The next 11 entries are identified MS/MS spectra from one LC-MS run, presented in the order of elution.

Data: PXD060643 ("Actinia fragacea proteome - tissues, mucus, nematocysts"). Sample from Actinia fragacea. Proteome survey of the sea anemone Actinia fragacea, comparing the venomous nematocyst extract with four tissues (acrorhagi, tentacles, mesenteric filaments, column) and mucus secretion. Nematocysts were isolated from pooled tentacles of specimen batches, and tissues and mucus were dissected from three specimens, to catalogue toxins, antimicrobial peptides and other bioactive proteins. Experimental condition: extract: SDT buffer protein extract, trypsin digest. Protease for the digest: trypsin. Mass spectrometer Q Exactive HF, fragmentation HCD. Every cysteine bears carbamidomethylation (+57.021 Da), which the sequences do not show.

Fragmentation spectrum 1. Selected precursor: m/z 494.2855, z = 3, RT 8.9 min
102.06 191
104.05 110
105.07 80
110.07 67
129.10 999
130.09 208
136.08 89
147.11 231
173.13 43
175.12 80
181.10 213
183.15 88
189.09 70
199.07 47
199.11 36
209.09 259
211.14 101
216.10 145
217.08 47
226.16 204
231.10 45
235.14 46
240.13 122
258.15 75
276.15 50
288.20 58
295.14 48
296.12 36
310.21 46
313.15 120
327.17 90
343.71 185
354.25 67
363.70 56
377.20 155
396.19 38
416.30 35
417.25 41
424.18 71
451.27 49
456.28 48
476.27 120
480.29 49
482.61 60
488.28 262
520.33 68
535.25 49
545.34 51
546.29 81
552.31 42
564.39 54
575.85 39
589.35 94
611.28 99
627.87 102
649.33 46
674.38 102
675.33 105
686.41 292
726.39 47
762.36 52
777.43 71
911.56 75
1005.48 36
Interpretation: EPSQKPKPLVTEK
Match confidence: very strong, 99%
Competing matches: -
Marked peaks: 129.10 (y1-H2O), 686.41 (y6), 488.28 (precursor-H2O+++), 209.09 (b2-H2O), 147.11 (y1), 130.09 (y1-NH3), 226.16 (internal-KP), 102.06 (a1), 343.71 (y6++), 377.20 (y3), 216.10 (internal-SQ), 476.27 (y4), 313.15 (internal-PSQ), 627.87 (y11++), 211.14 (internal-PL), 589.35 (y5), 183.15 (internal-PL-CO), 911.56 (y8), 258.15 (y2-H2O), 424.18 (b4-H2O), 777.43 (b7-H2O), 520.33 (y9++), 354.25 (internal-KPK), 276.15 (y2), 451.27 (y12+++), 456.28 (y8++), 295.14 (internal-PSQ-H2O), 649.33 (b6-H2O), 310.21 (internal-PLV), 231.10 (internal-TE), 575.85 (y10-NH3++), 199.11 (a2), 296.12 (b3-H2O)
Further peaks fit a co-eluting peptide: KMKDTDSEEEIR [z=3] - 175.12 (y1), 288.20 (y2), 417.25 (y3), 546.29 (y4), 675.33 (y5), 762.36 (y6)

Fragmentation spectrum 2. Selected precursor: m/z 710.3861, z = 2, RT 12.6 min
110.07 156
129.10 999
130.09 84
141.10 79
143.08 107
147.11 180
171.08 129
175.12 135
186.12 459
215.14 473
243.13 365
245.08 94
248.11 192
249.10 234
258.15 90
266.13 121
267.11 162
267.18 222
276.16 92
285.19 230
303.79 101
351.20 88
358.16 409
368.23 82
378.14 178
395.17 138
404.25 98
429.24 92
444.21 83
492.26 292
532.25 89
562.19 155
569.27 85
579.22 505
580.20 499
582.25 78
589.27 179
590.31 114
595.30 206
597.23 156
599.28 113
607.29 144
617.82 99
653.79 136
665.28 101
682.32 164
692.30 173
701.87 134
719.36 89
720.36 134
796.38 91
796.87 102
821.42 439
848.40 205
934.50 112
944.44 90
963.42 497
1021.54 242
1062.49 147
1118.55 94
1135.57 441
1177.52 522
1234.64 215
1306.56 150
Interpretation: GKVNSITLDGCKK
Match confidence: very strong, 99%
Competing matches: -
Marked peaks: 129.10 (y1-H2O), 186.12 (b2), 1135.57 (y10), 821.42 (y7), 492.26 (y4), 1021.54 (y9), 285.19 (b3), 267.18 (b3-H2O), 1234.64 (y11), 147.11 (y1), 589.27 (y5-H2O), 607.29 (y5), 720.36 (y6), 701.87 (precursor-NH3++), 934.50 (y8), 617.82 (y11++), 1118.55 (y10-NH3), 130.09 (y1-NH3)

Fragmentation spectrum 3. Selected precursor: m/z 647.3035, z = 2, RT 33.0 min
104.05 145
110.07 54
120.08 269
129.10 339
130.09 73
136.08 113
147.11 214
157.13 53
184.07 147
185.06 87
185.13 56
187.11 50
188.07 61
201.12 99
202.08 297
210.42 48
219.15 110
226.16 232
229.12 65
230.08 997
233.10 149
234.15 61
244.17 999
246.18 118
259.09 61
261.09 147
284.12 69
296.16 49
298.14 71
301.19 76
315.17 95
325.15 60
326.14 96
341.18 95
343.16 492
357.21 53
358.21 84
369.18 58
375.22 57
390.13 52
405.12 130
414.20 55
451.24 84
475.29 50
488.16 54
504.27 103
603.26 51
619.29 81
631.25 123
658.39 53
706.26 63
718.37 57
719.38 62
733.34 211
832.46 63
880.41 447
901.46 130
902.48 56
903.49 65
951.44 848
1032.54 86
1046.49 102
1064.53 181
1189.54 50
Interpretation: NDIAFNDEEVK
Match confidence: very strong, 99%
Competing matches: -
Marked peaks: 230.08 (b2), 951.44 (y8), 343.16 (b3), 880.41 (y7), 129.10 (y1-H2O), 202.08 (a2), 120.08 (imm(F)), 147.11 (y1), 733.34 (y6), 1064.53 (y9), 246.18 (y2), 504.27 (y4), 201.12 (internal-DI-CO), 326.14 (b3-NH3), 315.17 (a3), 619.29 (y5), 130.09 (y1-NH3), 229.12 (internal-DI), 259.09 (internal-EE), 325.15 (b3-H2O), 375.22 (y3), 185.13 (internal-IA), 414.20 (b4), 488.16 (internal-NDEE), 157.13 (internal-IA-CO), 357.21 (y3-H2O)

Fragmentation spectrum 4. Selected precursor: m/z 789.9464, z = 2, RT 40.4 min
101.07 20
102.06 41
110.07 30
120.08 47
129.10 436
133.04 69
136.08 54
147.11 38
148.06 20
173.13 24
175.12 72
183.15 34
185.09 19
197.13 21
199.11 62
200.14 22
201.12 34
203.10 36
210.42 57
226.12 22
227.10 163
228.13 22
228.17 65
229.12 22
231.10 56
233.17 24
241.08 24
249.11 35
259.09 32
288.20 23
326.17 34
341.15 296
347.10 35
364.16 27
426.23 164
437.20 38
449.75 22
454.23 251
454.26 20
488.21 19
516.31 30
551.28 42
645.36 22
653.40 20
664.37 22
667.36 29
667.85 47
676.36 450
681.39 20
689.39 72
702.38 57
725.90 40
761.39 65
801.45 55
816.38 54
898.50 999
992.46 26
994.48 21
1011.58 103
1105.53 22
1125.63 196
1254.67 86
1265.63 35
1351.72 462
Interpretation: KVPENLPVGEEVLR
Match confidence: very strong, 99%
Competing matches: -
Marked peaks: 898.50 (y8), 1351.72 (y12), 676.36 (y12++), 341.15 (internal-PEN), 454.23 (internal-PENL), 1125.63 (y10), 227.10 (internal-PE), 1011.58 (y9), 1254.67 (y11), 175.12 (y1), 228.17 (b2), 199.11 (internal-PE-CO), 702.38 (y6), 231.10 (internal-EE-CO), 801.45 (y7), 667.85 (y12-NH3++), 551.28 (b5-NH3), 102.06 (imm(E)), 725.90 (y13++), 201.12 (internal-EV-CO), 326.17 (internal-VPE), 259.09 (internal-EE), 516.31 (y4), 667.36 (y12-H2O++), 241.08 (internal-EE-H2O), 288.20 (y2), 449.75 (y8++), 200.14 (internal-NL-CO), 228.13 (internal-NL), 229.12 (internal-EV), 664.37 (b6-NH3), 645.36 (y5), 197.13 (internal-VP), 653.40 (a6), 454.26 (b4), 681.39 (b6)

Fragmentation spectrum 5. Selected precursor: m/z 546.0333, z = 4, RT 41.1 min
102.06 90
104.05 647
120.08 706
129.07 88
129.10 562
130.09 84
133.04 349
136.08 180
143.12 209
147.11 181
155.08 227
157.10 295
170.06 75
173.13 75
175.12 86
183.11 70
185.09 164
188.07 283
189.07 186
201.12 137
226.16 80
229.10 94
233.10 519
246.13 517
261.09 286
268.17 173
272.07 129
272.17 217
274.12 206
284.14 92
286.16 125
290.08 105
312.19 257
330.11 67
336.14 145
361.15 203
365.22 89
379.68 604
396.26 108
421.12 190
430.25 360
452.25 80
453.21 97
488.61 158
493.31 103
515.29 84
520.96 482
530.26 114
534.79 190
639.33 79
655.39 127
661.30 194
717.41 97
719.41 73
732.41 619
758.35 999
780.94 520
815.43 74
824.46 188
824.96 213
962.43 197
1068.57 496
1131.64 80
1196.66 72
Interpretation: MECLSPPGIKPGVCPKPWK
Match confidence: very strong, 99%
Competing matches: -
Marked peaks: 104.05 (imm(M)), 732.41 (y13++), 129.10 (y1-H2O), 780.94 (y14++), 233.10 (a2), 1068.57 (y9), 520.96 (y14+++), 430.25 (y3), 133.04 (imm(C(cam))), 261.09 (b2), 824.96 (y15++ 13C), 361.15 (internal-CLS), 534.79 (y9++), 421.12 (b3), 824.46 (y15++), 147.11 (y1), 268.17 (internal-PGI), 488.61 (y13+++), 655.39 (y5), 396.26 (internal-PGIK), 493.31 (internal-PPGIK), 102.06 (imm(E)), 365.22 (internal-PPGI), 130.09 (y1-NH3), 639.33 (internal-PGVCPK), 815.43 (y6), 1196.66 (y10)

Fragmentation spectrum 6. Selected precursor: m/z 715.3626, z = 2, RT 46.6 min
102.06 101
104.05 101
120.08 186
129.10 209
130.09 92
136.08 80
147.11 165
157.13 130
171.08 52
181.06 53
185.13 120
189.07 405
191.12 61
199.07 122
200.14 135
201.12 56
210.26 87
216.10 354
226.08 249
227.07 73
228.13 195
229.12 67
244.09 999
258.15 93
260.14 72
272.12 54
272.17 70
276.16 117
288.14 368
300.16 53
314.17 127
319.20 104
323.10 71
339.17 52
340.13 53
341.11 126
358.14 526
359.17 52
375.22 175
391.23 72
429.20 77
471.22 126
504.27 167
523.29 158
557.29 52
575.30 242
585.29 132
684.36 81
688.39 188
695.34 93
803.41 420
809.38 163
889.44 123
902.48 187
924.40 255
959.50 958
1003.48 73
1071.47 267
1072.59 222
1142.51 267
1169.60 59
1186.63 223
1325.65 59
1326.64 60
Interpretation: NENLGVDIAEVEK
Match confidence: very strong, 99%
Competing matches: -
Marked peaks: 244.09 (b2), 959.50 (y9), 358.14 (b3), 803.41 (y7), 216.10 (a2), 226.08 (b2-H2O), 575.30 (y5), 1186.63 (y11), 1072.59 (y10), 129.10 (y1-H2O), 228.13 (internal-NL), 688.39 (y6), 902.48 (y8), 375.22 (y3), 504.27 (y4), 147.11 (y1), 200.14 (internal-NL-CO), 157.13 (internal-IA-CO), 314.17 (internal-IAE), 341.11 (b3-NH3), 471.22 (b4), 185.13 (internal-IA), 276.16 (y2), 102.06 (imm(E)), 258.15 (y2-H2O), 130.09 (y1-NH3), 429.20 (internal-DIAE), 227.07 (b2-NH3), 229.12 (internal-DI), 1169.60 (y11-NH3), 201.12 (internal-DI-CO), 272.12 (internal-GVD), 300.16 (internal-DIA), 340.13 (b3-H2O), 557.29 (y5-H2O)

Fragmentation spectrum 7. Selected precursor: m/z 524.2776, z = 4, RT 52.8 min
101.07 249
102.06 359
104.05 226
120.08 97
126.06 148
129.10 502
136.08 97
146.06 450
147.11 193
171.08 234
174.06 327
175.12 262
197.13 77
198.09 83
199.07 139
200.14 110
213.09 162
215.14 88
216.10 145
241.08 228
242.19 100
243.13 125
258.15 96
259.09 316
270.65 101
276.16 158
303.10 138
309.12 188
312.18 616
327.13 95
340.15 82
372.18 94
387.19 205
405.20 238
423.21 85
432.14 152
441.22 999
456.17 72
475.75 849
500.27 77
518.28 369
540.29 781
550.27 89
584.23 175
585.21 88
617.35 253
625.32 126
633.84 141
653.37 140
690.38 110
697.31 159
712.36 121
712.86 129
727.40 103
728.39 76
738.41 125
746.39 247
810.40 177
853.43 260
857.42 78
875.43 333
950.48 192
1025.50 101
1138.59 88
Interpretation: QSQEEILKIEENLVEHR
Match confidence: very strong, 99%
Competing matches: -
Marked peaks: 441.22 (y3), 540.29 (y4), 312.18 (y2), 102.06 (imm(E)), 175.12 (y1), 101.07 (a1), 810.40 (b7-H2O), 584.23 (b5-H2O), 697.31 (b6-H2O), 216.10 (b2), 633.84 (y10++), 653.37 (y5), 199.07 (b2-NH3), 712.86 (b12-NH3++), 712.36 (b12-H2O++), 690.38 (y11++), 270.65 (y4++), 1025.50 (y8), 327.13 (b3-NH3), 372.18 (internal-EEI), 1138.59 (y9), 585.21 (b5-NH3), 423.21 (y3-H2O), 198.09 (b2-H2O), 500.27 (internal-KIEE), 456.17 (b4-NH3)

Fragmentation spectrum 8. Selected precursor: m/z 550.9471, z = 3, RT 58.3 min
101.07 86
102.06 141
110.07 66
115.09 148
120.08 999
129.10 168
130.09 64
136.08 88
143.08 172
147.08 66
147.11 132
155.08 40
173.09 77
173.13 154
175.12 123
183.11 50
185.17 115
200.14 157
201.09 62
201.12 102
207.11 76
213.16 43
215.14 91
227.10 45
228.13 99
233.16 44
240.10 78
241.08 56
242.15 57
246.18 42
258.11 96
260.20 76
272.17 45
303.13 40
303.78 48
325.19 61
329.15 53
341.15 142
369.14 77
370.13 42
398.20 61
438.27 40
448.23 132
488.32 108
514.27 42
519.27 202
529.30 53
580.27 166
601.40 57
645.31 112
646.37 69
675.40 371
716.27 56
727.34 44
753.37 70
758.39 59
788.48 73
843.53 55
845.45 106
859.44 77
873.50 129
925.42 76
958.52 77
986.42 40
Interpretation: AEQEEEFISNTLLK
Match confidence: very strong, 99%
Competing matches: -
Marked peaks: 120.08 (imm(F)), 675.40 (y6), 129.10 (y1-H2O), 102.06 (imm(E)), 147.11 (y1), 101.07 (imm(Q)), 173.09 (a2), 260.20 (y2), 788.48 (y7), 130.09 (y1-NH3), 201.09 (b2), 716.27 (b6), 329.15 (b3), 303.13 (internal-SNT)

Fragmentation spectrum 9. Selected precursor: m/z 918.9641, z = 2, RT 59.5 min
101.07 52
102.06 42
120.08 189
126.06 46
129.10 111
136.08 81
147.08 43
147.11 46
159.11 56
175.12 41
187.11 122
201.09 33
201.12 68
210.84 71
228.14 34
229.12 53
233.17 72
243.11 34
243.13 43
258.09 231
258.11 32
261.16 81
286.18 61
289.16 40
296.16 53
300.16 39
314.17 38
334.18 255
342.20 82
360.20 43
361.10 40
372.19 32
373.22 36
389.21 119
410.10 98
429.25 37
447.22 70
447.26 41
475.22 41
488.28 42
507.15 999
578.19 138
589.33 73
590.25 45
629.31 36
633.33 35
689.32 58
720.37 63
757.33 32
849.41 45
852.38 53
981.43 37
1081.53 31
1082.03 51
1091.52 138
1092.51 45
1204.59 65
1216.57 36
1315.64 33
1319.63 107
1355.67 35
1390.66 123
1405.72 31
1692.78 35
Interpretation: SVFLADINQEMTVNQK
Match confidence: very strong, 99%
Competing matches: -
Marked peaks: 334.18 (b3), 120.08 (imm(F)), 1091.52 (y9), 1390.66 (y12), 187.11 (b2), 389.21 (y3), 129.10 (y1-H2O), 1319.63 (y11), 589.33 (y5), 447.22 (internal-FLAD), 1204.59 (y10), 720.37 (y6), 159.11 (a2), 101.07 (imm(Q)), 147.11 (y1), 849.41 (y7), 488.28 (y4), 102.06 (imm(E)), 447.26 (b4), 300.16 (internal-LAD), 429.25 (b4-H2O), 633.33 (b6), 372.19 (y3-NH3)

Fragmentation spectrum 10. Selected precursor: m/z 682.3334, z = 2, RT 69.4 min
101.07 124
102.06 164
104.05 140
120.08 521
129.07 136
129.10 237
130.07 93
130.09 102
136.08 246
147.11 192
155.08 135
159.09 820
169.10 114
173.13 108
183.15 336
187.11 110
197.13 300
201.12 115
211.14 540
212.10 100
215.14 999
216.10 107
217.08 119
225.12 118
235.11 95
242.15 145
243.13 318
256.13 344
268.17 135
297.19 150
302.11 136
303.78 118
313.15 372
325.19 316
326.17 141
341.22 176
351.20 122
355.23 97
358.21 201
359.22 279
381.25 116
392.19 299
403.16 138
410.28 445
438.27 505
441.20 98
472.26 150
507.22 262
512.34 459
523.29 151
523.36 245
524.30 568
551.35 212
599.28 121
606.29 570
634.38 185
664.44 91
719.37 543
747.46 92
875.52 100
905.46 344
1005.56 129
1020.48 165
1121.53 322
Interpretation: ELTDWIVDNMK
Match confidence: very strong, 99%
Competing matches: -
Marked peaks: 215.14 (a2), 159.09 (imm(W)), 606.29 (y5), 719.37 (y6), 905.46 (y7), 1121.53 (y9), 243.13 (b2), 392.19 (y3), 507.22 (y4), 129.10 (y1-H2O), 147.11 (y1), 1020.48 (y8), 102.06 (a1), 326.17 (b3-H2O), 104.05 (imm(M)), 403.16 (internal-TDW), 225.12 (b2-H2O), 130.09 (y1-NH3), 441.20 (b4-H2O)

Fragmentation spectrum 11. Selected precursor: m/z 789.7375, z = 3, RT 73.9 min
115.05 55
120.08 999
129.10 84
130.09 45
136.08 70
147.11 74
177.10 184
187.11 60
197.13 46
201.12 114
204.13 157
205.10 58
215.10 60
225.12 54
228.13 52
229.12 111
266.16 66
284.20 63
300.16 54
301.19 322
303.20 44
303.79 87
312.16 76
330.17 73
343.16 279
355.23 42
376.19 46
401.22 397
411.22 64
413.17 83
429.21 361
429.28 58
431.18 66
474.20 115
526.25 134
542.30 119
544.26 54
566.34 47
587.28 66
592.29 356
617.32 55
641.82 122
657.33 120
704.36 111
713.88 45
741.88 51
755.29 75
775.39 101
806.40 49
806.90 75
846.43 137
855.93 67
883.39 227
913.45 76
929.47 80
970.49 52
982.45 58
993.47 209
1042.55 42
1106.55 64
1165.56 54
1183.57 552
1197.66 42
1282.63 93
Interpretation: [Gln->pyro-Glu]-QLGFLDVESIVPCCSIHKPGK
Match confidence: very strong, 99%
Competing matches: -
Marked peaks: 120.08 (imm(F)), 1183.57 (y10), 401.22 (a4), 429.21 (b4), 592.29 (y10++), 301.19 (y3), 177.10 (internal-GF-CO), 204.13 (y2), 641.82 (y11++), 657.33 (b6), 542.30 (b5), 201.12 (internal-SI), 229.12 (internal-LD), 1282.63 (y11), 129.10 (y1-H2O), 913.45 (y16++), 312.16 (internal-ESI-H2O), 755.29 (internal-PCCSIH), 806.90 (y14++ 13C), 147.11 (y1), 330.17 (internal-ESI), 855.93 (y15++), 266.16 (internal-HK), 431.18 (internal-DVES), 187.11 (y2-NH3), 215.10 (internal-DV), 429.28 (y4), 205.10 (internal-GF), 1165.56 (y10-H2O), 225.12 (b2), 741.88 (y13++), 806.40 (y14++), 566.34 (y5), 376.19 (internal-FLD), 197.13 (a2), 130.09 (y1-NH3)